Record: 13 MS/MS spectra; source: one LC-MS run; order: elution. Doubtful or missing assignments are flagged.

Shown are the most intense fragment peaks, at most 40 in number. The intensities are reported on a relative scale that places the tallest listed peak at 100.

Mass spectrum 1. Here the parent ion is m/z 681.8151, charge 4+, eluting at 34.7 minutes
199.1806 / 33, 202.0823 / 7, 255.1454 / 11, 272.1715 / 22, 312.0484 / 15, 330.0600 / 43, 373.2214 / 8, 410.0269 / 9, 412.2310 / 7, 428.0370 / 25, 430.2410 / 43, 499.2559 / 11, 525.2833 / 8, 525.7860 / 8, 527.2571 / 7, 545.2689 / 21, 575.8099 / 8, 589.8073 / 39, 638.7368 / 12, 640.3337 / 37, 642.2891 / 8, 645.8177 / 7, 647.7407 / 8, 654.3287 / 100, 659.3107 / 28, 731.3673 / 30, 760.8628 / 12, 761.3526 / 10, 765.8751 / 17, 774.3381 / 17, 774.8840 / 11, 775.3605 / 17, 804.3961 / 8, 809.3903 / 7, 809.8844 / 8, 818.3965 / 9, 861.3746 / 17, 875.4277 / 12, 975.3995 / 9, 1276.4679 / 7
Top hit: REVRPPAGWEEPGSSNNSDNN(deam)GTPR - 0.99
Order not shown by the fragments: R1-W9, P12-G13, P24-R25
Interpreted peaks:
* 272.1715 = y2
* 373.2214 = y3
* 430.2410 = y4
* 545.2689 = y5
* 659.3107 = y6
* 774.3381 = y7
* 861.3746 = y8
* 525.2833 = b9++
* 589.8073 = b10++
* 654.3287 = b11++
* 731.3673 = b13++
* 774.8840 = b14++
* 818.3965 = b15++
* 875.4277 = b16++
* 255.1454 = y2-NH3
* 412.2310 = y4-H2O
* 527.2571 = y5-H2O
* 642.2891 = y6-NH3
* 645.8177 = b11-NH3++
* 765.8751 = b14-H2O++
* 809.3903 = b15-H2O++
* 809.8844 = b15-NH3++
* 202.0823 = int(SN)
* 525.7860 = b9++ M+1

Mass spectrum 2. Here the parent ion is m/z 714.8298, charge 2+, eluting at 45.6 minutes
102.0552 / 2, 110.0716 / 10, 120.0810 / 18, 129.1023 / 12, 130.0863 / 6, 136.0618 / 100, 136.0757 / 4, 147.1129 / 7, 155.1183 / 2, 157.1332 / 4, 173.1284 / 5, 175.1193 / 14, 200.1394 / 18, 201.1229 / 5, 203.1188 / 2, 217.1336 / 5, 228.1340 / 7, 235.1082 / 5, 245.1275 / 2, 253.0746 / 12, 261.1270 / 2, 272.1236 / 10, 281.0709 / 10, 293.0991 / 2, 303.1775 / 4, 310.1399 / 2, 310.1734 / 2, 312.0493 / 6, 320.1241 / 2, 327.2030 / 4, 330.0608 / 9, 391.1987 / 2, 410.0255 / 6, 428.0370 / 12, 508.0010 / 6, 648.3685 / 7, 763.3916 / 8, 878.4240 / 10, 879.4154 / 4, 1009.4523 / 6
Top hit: VGDFMDDSTITAR via the M+1 peak - 0.99
Order not shown by the fragments: V1-D3, S8-A12
Interpreted peaks:
* 175.1193 = y1
* 648.3685 = y6
* 763.3916 = y7
* 878.4240 = y8
* 1009.4523 = y9
* 272.1236 = b3
* 129.1023 = a2
* 320.1241 = int(GDF)
* 120.0810 = imm F

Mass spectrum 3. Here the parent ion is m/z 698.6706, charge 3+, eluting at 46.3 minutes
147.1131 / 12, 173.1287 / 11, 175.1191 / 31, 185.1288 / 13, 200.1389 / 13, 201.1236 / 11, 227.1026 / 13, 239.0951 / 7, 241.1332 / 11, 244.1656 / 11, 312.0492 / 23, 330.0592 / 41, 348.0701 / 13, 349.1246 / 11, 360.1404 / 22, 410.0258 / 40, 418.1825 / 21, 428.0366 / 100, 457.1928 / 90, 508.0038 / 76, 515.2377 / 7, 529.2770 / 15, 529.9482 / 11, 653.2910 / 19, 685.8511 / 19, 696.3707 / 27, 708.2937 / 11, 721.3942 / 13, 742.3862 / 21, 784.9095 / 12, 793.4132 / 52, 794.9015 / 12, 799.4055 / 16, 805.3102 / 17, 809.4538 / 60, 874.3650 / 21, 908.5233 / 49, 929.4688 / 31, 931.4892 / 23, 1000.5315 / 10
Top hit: KGGPLADGIVIT(ph)PSHNPPED - 0.80 / KGGPLADGIVITPS(ph)HNPPED - 0.10
Interpreted peaks under the best match:
* 360.1404 = y3
* 457.1928 = y4
* 708.2937 = y6
* 696.3707 = b8
* 809.4538 = b9
* 908.5233 = b10
* 874.3650 = y8-H2O

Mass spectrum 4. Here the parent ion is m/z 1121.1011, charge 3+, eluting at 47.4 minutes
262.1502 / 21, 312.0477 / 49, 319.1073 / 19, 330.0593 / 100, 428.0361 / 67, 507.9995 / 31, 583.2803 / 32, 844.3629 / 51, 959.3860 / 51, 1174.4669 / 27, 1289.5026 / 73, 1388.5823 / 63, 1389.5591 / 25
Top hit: C(cam)SADETPVC(cam)C(cam)C(cam)M(ox)DVGTIVDNTDC(cam)TASYSR via the M+1 peak - 0.90
Order not shown by the fragments: C1-A3, D4-I17, N20-T21, C23-T24, A25-Y27, S28-R29
Interpreted peaks:
* 262.1502 = y2
* 583.2803 = y5
* 844.3629 = y7
* 959.3860 = y8
* 1174.4669 = y10
* 1289.5026 = y11
* 1388.5823 = y12
* 319.1073 = b3

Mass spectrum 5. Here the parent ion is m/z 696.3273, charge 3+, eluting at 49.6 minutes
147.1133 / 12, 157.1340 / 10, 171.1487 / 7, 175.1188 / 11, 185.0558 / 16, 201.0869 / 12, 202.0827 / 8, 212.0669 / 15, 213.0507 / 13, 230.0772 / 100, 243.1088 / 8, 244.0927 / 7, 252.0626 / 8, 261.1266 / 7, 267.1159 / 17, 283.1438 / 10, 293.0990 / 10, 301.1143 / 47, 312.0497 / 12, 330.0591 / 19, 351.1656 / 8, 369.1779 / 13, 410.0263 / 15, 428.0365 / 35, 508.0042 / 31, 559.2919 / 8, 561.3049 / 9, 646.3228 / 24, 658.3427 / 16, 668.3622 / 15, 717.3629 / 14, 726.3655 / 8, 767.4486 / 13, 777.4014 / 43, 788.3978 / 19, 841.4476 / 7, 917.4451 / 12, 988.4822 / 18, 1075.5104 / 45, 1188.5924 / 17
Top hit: QISQM(ox)EDEAEAAVFSSTVK via the M+1 peak - 0.45 / anything else - 0.55
Interpreted peaks:
* 147.1133 = y1
* 668.3622 = y6

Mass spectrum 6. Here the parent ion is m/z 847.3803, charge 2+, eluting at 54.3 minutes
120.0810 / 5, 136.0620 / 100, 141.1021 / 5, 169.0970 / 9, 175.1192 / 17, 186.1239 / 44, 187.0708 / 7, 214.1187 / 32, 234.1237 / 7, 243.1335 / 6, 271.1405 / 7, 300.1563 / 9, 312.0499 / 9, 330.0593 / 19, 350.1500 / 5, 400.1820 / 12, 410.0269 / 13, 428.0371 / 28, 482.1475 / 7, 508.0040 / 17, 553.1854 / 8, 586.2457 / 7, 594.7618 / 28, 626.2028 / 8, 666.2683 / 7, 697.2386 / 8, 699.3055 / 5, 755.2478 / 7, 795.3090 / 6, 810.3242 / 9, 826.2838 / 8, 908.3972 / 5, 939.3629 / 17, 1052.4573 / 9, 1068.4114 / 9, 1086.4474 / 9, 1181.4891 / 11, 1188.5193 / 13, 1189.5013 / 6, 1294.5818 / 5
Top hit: NVGEILELAGC(gsh)DR - 0.85 / anything else - 0.15
Order not shown by the fragments: N1-V2, G10-D12
Interpreted peaks:
* 175.1192 = y1
* 755.2478 = y4
* 826.2838 = y5
* 939.3629 = y6
* 1068.4114 = y7
* 1181.4891 = y8
* 1294.5818 = y9
* 214.1187 = b2
* 271.1405 = b3
* 400.1820 = b4
* 186.1239 = a2
* 300.1563 = int(GEI)

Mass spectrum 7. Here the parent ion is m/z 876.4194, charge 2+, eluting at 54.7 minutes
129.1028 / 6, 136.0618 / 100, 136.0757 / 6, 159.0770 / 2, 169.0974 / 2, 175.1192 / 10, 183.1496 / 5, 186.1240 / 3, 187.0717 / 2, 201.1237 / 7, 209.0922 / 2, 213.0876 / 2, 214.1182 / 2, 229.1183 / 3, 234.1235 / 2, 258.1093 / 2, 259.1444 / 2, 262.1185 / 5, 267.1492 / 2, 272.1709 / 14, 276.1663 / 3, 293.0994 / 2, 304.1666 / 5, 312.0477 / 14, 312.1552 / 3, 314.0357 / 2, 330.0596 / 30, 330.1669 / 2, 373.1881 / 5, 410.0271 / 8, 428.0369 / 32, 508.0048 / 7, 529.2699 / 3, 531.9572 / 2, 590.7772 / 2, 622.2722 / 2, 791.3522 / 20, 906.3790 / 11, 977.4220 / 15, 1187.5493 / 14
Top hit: VGFFNPIAN(deam)GAEEETR - 0.90
Protein: Small ribosomal subunit protein bS16 (rpsP, A6TCL7) | Order not shown by the fragments: V1-F3, F4-N5, P6-I7, G10-E14
Interpreted peaks:
* 175.1192 = y1
* 276.1663 = y2
* 791.3522 = y7
* 906.3790 = y8
* 977.4220 = y9
* 1187.5493 = y11
* 304.1666 = b3
* 259.1444 = y2-NH3
* 129.1028 = a2
* 258.1093 = int(GAE)

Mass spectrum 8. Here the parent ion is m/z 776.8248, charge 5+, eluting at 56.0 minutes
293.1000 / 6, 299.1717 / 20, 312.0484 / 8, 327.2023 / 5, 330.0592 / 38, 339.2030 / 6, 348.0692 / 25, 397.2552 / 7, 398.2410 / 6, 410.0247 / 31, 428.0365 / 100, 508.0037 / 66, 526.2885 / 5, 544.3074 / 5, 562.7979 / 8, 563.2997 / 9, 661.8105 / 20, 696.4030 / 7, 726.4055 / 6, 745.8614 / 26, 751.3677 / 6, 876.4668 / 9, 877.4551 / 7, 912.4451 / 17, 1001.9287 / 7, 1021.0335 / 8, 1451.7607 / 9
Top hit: AVQLGGVALGTTQVINSKTPLQSYPLDIHHVQDHLK via the M+2 peak - 0.40 / AVQLGGVALGTTQVIN(deam)SKTPLQSYPLDIHHVQDHLK via the M+1 peak - 0.05 / AVQLGGVALGTTQVINSKTPLQ(deam)SYPLDIHHVQDHLK via the M+1 peak - 0.05 / anything else - 0.50
Interpreted peaks under the best match:
* 397.2552 = y3
* 876.4668 = y7
* 1451.7607 = y12
* 299.1717 = b3
* 526.2885 = b6
* 696.4030 = b8

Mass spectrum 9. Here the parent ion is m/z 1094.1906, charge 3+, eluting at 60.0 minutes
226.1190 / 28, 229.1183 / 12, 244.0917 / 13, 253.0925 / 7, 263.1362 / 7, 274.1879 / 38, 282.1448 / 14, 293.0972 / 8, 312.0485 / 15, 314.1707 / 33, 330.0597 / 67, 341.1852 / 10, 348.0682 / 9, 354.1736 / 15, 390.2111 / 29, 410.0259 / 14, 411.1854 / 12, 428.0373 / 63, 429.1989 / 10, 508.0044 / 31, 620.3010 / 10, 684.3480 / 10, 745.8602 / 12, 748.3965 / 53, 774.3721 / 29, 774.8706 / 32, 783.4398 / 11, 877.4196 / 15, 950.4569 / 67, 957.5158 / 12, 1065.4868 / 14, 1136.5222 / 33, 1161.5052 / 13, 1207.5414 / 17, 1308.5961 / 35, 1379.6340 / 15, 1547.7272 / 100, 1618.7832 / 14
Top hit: EVAELLGFTITEDDGAAPAATAADSDKTESQR via the M+1 peak - 0.90
Order not shown by the fragments: E1-V2, A3-E4, L5-A16, P18-A19, S25-D26, T28-E29, S30-R32
Interpreted peaks:
* 390.2111 = y3
* 620.3010 = y5
* 748.3965 = y6
* 950.4569 = y8
* 1065.4868 = y9
* 1136.5222 = y10
* 1207.5414 = y11
* 1308.5961 = y12
* 1379.6340 = y13
* 1547.7272 = y15
* 774.3721 = y15++
* 1618.7832 = y16
* 229.1183 = b2
* 429.1989 = b4
* 282.1448 = b3-H2O
* 411.1854 = b4-H2O
* 244.0917 = int(DGA)
* 314.1707 = int(AEL)
* 341.1852 = int(PAAT)
* 774.8706 = y15++ M+1

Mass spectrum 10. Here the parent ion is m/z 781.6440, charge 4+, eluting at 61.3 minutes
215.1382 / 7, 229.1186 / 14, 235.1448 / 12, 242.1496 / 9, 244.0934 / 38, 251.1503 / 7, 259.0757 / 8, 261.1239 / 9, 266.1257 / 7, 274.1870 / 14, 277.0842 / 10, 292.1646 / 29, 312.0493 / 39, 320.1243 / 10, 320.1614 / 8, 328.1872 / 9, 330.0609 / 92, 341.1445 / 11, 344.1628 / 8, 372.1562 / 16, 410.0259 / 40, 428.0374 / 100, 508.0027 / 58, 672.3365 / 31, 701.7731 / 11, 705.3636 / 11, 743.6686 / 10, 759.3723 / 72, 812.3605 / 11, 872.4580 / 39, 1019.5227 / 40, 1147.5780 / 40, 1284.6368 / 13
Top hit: DAGFDLVELHSAHGYLLHQFLSPSANQR via the M+1 peak - 0.90
Order not shown by the fragments: D1-G3, F4-L17, P23-R28
Interpreted peaks:
* 672.3365 = y6
* 759.3723 = y7
* 872.4580 = y8
* 1019.5227 = y9
* 1147.5780 = y10
* 1284.6368 = y11
* 244.0934 = b3
* 266.1257 = int(AHG)
* 320.1243 = int(GFD)
* 328.1872 = int(DLV)

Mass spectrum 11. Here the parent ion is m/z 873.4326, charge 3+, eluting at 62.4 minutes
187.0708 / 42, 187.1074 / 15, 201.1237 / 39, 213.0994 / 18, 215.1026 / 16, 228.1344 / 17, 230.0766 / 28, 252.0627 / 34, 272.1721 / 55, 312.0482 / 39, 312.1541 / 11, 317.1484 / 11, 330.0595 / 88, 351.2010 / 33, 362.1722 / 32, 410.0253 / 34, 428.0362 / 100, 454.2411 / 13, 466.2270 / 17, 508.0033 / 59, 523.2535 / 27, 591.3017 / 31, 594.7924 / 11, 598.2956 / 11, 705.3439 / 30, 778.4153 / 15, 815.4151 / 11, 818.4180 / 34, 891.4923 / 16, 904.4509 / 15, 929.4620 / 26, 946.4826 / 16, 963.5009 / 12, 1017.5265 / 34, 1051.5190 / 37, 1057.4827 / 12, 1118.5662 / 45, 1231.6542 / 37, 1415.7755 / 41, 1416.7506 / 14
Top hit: GENDSGSTEVQVALLTAQINHLQGH - 0.90
Protein: Small ribosomal subunit protein uS15 (rpsO, A6TEI4) | Cleavage: one end was not made by the enzyme | Order not shown by the fragments: G1-E2, N3-V12, A13-L14, L22-Q23, G24-H25
Interpreted peaks:
* 213.0994 = y2
* 454.2411 = y4
* 591.3017 = y5
* 705.3439 = y6
* 818.4180 = y7
* 946.4826 = y8
* 1017.5265 = y9
* 1118.5662 = y10
* 1231.6542 = y11
* 1415.7755 = y13
* 187.0708 = b2
* 929.4620 = y8-NH3

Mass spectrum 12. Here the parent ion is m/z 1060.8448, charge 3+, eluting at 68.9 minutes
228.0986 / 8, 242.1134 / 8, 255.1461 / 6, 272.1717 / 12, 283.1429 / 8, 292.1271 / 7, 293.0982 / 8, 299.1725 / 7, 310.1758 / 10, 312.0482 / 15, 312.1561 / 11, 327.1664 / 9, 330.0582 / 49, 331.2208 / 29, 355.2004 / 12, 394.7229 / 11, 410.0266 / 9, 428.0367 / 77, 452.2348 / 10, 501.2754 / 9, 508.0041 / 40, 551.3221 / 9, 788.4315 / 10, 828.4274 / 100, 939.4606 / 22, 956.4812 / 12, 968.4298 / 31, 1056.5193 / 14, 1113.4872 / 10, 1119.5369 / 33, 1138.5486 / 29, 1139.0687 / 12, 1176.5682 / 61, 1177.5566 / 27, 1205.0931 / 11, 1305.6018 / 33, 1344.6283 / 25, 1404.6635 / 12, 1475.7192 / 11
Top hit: GTSVFSGHMGELVASELC(cam)TVVDDGTIADRR via the M+1 peak - 0.60 / anything else - 0.40
Interpreted peaks:
* 331.2208 = y2
* 788.4315 = y7
* 394.7229 = y7++
* 452.2348 = y8++
* 939.4606 = y17++
* 1138.5486 = y21++
* 1344.6283 = y25++
* 228.0986 = b3-H2O
* 327.1664 = b4-H2O

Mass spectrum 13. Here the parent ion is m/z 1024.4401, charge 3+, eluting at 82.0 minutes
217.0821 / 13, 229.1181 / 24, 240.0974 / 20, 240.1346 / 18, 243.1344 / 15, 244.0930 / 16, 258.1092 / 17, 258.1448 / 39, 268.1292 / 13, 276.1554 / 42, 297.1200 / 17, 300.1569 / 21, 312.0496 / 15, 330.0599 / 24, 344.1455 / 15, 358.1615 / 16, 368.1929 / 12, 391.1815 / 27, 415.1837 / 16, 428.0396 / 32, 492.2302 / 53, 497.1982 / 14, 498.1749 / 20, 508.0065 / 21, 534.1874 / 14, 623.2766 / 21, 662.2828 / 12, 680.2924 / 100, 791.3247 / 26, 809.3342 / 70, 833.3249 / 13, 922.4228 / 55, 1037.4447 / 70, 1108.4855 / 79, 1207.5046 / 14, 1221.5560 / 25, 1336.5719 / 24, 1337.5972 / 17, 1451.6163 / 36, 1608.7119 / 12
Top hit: GVC(gsh)TLEDLAEQGVDDLADIEGMTDEK - 0.80 / anything else - 0.20
Interpreted peaks:
* 276.1554 = y2
* 391.1815 = y3
* 492.2302 = y4
* 623.2766 = y5
* 680.2924 = y6
* 809.3342 = y7
* 922.4228 = y8
* 1037.4447 = y9
* 1108.4855 = y10
* 1221.5560 = y11
* 1451.6163 = y13
* 1207.5046 = b9
* 258.1448 = y2-H2O
* 662.2828 = y6-H2O
* 791.3247 = y7-H2O
* 217.0821 = int(TD)
* 229.1181 = int(DL)
* 240.0974 = int(EQ-H2O)
* 243.1344 = int(LE)
* 258.1092 = int(EQ)
* 300.1569 = int(DLA)
* 344.1455 = int(DDL)
* 358.1615 = int(LED)
* 415.1837 = int(DDLA)

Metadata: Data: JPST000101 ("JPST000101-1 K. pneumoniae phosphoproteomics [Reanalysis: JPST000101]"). Sample source (organism): Klebsiella pneumoniae. The sample: extract: phosphopeptide enrichment. The protease used was trypsin. Measurements were performed with TripleTOF 5600 as the instrument.